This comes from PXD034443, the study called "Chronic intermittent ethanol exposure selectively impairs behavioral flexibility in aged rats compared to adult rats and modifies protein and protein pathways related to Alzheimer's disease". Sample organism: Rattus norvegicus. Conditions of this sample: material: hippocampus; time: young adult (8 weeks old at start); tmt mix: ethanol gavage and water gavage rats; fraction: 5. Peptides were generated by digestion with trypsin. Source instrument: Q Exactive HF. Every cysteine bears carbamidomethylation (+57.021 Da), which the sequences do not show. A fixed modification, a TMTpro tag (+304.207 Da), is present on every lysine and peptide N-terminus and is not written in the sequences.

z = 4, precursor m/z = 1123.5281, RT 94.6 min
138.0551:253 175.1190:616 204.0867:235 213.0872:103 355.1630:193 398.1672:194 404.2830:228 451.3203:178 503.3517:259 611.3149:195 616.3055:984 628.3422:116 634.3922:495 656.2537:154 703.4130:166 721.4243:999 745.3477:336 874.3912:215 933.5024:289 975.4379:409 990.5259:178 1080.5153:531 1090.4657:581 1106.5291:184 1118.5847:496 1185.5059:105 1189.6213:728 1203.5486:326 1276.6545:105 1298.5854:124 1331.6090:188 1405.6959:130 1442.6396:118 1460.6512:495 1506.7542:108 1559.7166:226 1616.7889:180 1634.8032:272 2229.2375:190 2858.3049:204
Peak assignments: [(175.1190, "y1"), (213.0872, "internal-PD"), (355.1630, "internal-PQE"), (398.1672, "internal-PDGQ"), (404.2830, "b1"), (503.3517, "b2"), (616.3055, "y5"), (634.3922, "b3"), (656.2537, "internal-PQEGED"), (703.4130, "b4-H2O"), (721.4243, "b4"), (745.3477, "y6"), (874.3912, "y7"), (933.5024, "b6"), (975.4379, "y8"), (990.5259, "b7"), (1090.4657, "y9"), (1118.5847, "b8"), (1189.6213, "b9"), (1203.5486, "y10"), (1276.6545, "b10"), (1331.6090, "y11"), (1405.6959, "b11"), (1442.6396, "y12-H2O"), (1460.6512, "y12"), (1506.7542, "b12"), (1559.7166, "y13"), (1616.7889, "b13-H2O"), (1634.8032, "b13")]
Top candidate: VVMSPDGQASETQPQEGEDSLGSANLVEQLDTEEPEQSR (0.99)
Molecular formula: C178[13C]7H297N49[15N]2O76S; Calculated monoisotopic mass: 4490.0839 Da; Error: -0.1 ppm; Share of listed intensity explained: 81%; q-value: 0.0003; Organism: Rattus norvegicus; Residues whose order the peaks leave open: P5-D6, P14-L26, P35-S38